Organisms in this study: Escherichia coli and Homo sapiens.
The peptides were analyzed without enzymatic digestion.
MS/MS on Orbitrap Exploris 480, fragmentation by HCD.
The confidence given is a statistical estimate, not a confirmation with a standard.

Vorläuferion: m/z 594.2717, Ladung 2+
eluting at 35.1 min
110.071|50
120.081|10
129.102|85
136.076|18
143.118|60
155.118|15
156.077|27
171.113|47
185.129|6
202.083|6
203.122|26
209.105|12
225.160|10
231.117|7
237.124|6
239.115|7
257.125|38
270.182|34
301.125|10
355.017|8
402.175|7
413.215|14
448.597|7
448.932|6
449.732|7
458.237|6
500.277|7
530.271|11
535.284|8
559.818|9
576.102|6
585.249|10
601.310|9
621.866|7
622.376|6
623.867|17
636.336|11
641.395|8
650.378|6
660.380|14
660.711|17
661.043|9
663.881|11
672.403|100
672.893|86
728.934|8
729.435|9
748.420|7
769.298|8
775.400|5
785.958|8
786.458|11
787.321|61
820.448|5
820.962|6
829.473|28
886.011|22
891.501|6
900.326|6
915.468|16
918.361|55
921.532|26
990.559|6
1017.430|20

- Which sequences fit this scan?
  GIVMDSGDGVTH
Conf.: secure

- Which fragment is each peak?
  110.071 -> immonium H | 143.118 -> a2 | 156.077 -> y1 | 171.113 -> b2 | 239.115 -> y2-H2O | 257.125 -> y2 | 270.182 -> b3 | 413.215 -> y4 | 787.321 -> y8 | 918.361 -> y9 | 1017.430 -> y10
Probably mixed in: KTYHALSNLPKARAALTSARTT (4+), giving 530.271 -> b4 | 535.284 -> y5 | 601.310 -> b5 | 636.336 -> y6 | 820.448 -> y8 | 915.468 -> b8